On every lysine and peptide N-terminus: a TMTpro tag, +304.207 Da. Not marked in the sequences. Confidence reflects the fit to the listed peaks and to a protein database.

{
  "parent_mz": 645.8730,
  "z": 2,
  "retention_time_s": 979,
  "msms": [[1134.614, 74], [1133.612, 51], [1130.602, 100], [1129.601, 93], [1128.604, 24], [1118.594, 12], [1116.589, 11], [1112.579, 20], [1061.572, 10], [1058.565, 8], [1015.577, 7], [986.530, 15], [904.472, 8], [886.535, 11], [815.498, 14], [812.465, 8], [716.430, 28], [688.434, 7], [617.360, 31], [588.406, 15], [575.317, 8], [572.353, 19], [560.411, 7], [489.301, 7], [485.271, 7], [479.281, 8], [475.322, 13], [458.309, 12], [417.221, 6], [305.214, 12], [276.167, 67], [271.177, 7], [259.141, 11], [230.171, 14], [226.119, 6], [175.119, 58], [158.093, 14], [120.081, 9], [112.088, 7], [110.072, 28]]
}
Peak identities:
ion	m/z
y1 +R	175.119
y2 +T	276.167
y5 +VAE	575.317
b2 +PS	489.301
b3 +Q	617.360
b4 +V	716.430
b5 +V	815.498
b6 +A	886.535
b7 +E	1015.577
y1-NH3	158.093
y2-NH3	259.141
a4	688.434
Imm-R-NH3	112.088
tag ion	305.214
Call: PSQVVAETR (0.90) / SSPQEAVLR (0.05)
Modifications: only the fixed ones
Theoretical neutral mass: 1289.7264 Da
Precursor error: +3.9 ppm
Backbone bonds with an ion: 7 of 8

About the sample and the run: Sampled organism(s): Mus musculus. The sample: run type: fraction series; material: liver; fraction: 22. The peptides come from proteins digested with trypsin. Precursors were fragmented using HCD; instrument: Orbitrap Exploris 480.